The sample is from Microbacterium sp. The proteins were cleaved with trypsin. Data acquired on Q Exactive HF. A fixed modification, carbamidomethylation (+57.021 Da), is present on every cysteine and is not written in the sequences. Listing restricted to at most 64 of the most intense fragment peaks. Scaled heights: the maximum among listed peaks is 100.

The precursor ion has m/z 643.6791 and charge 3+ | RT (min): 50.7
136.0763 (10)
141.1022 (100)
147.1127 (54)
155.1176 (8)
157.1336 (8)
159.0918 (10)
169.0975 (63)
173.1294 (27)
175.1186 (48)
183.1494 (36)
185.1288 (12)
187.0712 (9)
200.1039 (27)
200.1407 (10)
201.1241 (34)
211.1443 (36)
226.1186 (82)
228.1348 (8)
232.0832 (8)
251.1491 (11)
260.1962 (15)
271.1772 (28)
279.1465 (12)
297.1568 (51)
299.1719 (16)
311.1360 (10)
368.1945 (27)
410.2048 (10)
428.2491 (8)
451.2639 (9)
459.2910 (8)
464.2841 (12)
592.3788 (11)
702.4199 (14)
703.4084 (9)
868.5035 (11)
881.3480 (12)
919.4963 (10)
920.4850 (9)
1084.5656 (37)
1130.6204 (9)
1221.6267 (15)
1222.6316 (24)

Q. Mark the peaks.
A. y1 +K (147.11) | y2 +I (260.20) | y4 +GF (464.28) | y5 +K (592.38) | y7 +FE (868.50) | y9 +TD (1084.57) | y10 +H (1221.63) | b2 +AP (169.10) | b3 +Q (297.16) | b4 +A (368.19) | y6-H2O (703.41) | y17-H2O^2 (920.49) | b3-H2O (279.15) | a2 (141.10) | internal-QA (200.10) | internal-PQ (226.12) | internal-AGV (228.13) | internal-IH (251.15) | internal-AAGV (299.17) | internal-VIHT (451.26)

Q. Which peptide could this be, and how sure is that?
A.
1) APQAAGVIHTDFEKGFIK (secure)

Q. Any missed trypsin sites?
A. No cut occurred after K14, so the count is 1.